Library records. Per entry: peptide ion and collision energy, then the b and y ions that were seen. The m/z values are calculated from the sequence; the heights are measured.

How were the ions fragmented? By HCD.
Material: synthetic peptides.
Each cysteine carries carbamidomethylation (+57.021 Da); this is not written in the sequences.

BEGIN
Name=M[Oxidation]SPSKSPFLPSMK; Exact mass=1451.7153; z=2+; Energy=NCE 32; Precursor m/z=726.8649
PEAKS
(147.113 19.0) "y1"
(235.075 24.0) "b2"
(278.153 18.0) "y2"
(332.127 3.0) "b3"
(365.185 12.0) "y3"
(410.225 2.0) "y7²⁺"
(419.159 3.0) "b4"
(462.238 100.0) "y4"
(496.250 4.0) "b9²⁺"
(517.789 5.0) "y9²⁺"
(547.254 3.0) "b5"
(561.305 3.0) "y10²⁺"
(575.322 9.0) "y5"
(588.292 2.0) "b11²⁺"
(609.831 47.0) "y11²⁺"
(634.286 10.0) "b6"
(653.347 7.0) "y12²⁺"
(722.391 3.0) "y6"
(819.443 43.0) "y7"
(878.408 6.0) "b8"
(906.475 34.0) "y8"
(991.492 17.0) "b9"
(1034.570 8.0) "y9"
(1121.602 9.0) "y10"
(1175.577 2.0) "b11"
(1218.655 25.0) "y11"
(1305.687 3.0) "y12"
END

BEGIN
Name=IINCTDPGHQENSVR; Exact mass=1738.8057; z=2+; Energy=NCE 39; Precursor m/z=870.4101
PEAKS
(175.119 9.0) "y1"
(227.175 12.0) "b2"
(274.187 1.0) "y2"
(341.218 5.0) "b3"
(361.219 2.0) "y3"
(435.215 8.0) "y7²⁺"
(463.726 4.0) "y8²⁺"
(475.262 8.0) "y4"
(512.252 19.0) "y9²⁺"
(604.305 8.0) "y5"
(700.305 1.0) "y12²⁺"
(732.363 12.0) "y6"
(757.326 1.0) "y13²⁺"
(869.422 9.0) "y7"
(926.444 9.0) "y8"
(1023.497 100.0) "y9"
(1138.524 5.0) "y10"
(1239.571 4.0) "y11"
END

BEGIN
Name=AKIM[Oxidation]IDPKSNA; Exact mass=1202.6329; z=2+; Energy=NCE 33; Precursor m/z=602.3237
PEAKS
(200.139 39.0) "b2"
(204.098 9.0) "y2"
(291.130 8.0) "y3"
(313.223 21.0) "b3"
(419.225 7.0) "y4"
(446.216 1.0) "y8²⁺"
(457.262 1.0) "b8²⁺"
(460.259 10.0) "b4"
(500.778 2.0) "b9²⁺"
(502.758 4.0) "y9²⁺"
(516.278 100.0) "y5"
(557.800 3.0) "b10²⁺"
(566.805 10.0) "y10²⁺"
(573.343 9.0) "b5"
(631.305 10.0) "y6"
(688.370 53.0) "b6"
(744.389 9.0) "y7"
(785.423 1.0) "b7"
(891.424 11.0) "y8"
(913.518 5.0) "b8"
(1000.550 2.0) "b9"
(1004.508 10.0) "y9"
END